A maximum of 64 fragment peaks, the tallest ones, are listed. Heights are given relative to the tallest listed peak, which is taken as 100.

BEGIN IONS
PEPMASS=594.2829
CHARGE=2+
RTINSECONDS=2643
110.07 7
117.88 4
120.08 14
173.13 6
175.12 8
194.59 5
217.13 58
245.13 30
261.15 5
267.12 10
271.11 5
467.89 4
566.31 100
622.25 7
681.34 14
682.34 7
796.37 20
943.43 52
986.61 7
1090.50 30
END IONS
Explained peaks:
y1 +R: 175.12
y4 +PFF: 566.31
y5 +D: 681.34
y6 +D: 796.37
y7 +F: 943.43
y8 +F: 1090.50
b2 +PF: 245.13
b5 +FDD: 622.25
a2: 217.13
imm(F): 120.08
Likeliest peptide: PFFDDPFFR
Confidence in the match: 99%
PTMs: none
Mass error: +5.5 ppm
Bonds covered: 6 of 8
Precursor neutral mass: 1186.551 Da
Peptide ends: one end was not made by the enzyme
Order not shown by the fragments: P6-F8

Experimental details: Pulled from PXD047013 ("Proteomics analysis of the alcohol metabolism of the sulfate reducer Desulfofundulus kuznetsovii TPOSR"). In terms of species, the sample is from Desulfofundulus sp. TPOSR. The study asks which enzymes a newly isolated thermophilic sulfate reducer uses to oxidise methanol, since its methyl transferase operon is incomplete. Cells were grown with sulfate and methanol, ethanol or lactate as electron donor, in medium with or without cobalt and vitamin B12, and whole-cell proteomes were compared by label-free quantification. The protease here was trypsin. Mass spectrometer Orbitrap Exploris 480, fragmentation HCD.